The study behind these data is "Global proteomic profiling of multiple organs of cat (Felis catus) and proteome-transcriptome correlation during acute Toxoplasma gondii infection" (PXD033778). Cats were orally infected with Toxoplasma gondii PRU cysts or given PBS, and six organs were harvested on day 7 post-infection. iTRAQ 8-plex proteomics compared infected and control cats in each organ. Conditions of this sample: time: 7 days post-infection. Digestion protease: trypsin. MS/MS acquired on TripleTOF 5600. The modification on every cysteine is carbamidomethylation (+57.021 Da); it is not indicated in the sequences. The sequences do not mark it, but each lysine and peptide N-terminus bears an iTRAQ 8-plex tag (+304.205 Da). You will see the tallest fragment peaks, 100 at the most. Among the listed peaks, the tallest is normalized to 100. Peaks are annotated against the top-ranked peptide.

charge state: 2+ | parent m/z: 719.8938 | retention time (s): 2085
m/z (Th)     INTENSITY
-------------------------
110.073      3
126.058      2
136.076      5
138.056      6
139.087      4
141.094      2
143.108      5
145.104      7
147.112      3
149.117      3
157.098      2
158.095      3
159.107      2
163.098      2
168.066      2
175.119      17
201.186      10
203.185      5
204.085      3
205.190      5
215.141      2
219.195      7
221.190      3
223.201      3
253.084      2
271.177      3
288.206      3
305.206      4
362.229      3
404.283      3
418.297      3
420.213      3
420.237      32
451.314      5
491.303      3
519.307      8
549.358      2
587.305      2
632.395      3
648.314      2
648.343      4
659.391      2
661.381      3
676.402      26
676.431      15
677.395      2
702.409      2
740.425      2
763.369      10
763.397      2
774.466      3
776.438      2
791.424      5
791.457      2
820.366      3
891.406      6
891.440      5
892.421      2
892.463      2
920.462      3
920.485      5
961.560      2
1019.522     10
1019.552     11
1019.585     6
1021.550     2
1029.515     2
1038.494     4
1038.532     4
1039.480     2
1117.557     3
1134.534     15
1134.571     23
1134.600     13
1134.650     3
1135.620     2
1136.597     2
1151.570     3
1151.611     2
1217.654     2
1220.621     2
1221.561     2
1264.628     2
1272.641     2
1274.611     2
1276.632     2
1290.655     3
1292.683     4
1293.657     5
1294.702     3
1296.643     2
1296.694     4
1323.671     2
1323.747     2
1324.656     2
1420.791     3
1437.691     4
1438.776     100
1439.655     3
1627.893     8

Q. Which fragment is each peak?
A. y(1) 175.119; y(2) 288.206; y(6) 676.402; y(7) 791.457; y(8) 920.485; y(9) 1019.552; b(1) 420.237; b(2) 519.307; b(3) 648.343; b(4) 763.369; b(6) 891.440; b(7) 1038.494; b(8) 1151.570; y(1)-17 158.095; y(2)-17 271.177; y(6)-17 659.391; precursor 1438.776

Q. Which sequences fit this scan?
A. DVEDGAFLLR [very strong, 99%]

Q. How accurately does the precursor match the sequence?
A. The calculated m/z is 719.8958, so the error is -2.8 ppm.

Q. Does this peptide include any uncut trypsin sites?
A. Zero missed sites.

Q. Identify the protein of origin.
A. Actin interacting protein 3-like C-terminal domain-containing protein (KIAA1217, A0ABI7XN02), residues 761 to 770.